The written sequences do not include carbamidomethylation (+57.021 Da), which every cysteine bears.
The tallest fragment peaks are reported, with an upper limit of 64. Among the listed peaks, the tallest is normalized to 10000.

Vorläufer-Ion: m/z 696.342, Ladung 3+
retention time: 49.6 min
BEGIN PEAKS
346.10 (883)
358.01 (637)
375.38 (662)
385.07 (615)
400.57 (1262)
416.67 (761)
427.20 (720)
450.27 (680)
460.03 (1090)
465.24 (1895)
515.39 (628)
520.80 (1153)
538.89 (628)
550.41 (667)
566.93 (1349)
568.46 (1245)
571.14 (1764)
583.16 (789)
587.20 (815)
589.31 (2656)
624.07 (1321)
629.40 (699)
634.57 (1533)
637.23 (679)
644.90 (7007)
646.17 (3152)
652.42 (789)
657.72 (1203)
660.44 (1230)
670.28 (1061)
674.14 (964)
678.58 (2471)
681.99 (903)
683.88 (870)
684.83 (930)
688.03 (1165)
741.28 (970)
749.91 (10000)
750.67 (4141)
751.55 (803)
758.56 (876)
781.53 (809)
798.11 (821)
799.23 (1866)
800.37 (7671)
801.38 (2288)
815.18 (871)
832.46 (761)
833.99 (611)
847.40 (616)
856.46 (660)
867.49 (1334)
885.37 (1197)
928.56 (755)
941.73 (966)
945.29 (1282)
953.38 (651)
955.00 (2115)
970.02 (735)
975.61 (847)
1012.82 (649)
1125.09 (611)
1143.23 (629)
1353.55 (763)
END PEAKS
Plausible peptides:
- [-17.0265]-QSM[+15.9949]GGEPIGVGFQPTNIDIK	0.99
Modified residues: cyclisation to pyroglutamate on the N-terminus and oxidation on M3
Backbone bonds with an ion: 8 of 19
Order taken from the database: Q1-S2, P7-I8, G9-V10, G11-F12, P14-K20
Fragment matches: 800.37 y7, 928.56 y8 +Q, 566.93 y10 2+ +GF, 644.90 y12 2+ +GV, 749.91 y14 2+ +PI, 945.29 y18 2+, 346.10 b3 +[-17.0265]-QSM[+15.9949], 460.03 b5 +GG, 799.23 b8 +EPI, 833.99 y16-H2O 2+, 385.07 b4-H2O, 683.88 b14-H2O 2+, 400.57 y7 2+ or b8 2+, 571.14 b6-H2O or b12-H2O 2+, 801.38 y7 iso1

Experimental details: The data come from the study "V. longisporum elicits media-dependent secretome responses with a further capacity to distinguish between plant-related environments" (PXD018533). Sample organism: Verticillium longisporum. Recorded for this sample: strain: Vl43; material: culture supernatant (exoproteome); medium: simulated xylem medium; time: 4 days in test medium after 4 days pre-culture. Proteins were cut into peptides with trypsin. Instrument: LTQ Orbitrap Velos (fragmentation by CID). The fragment scans are low resolution (about ±0.5 m/z).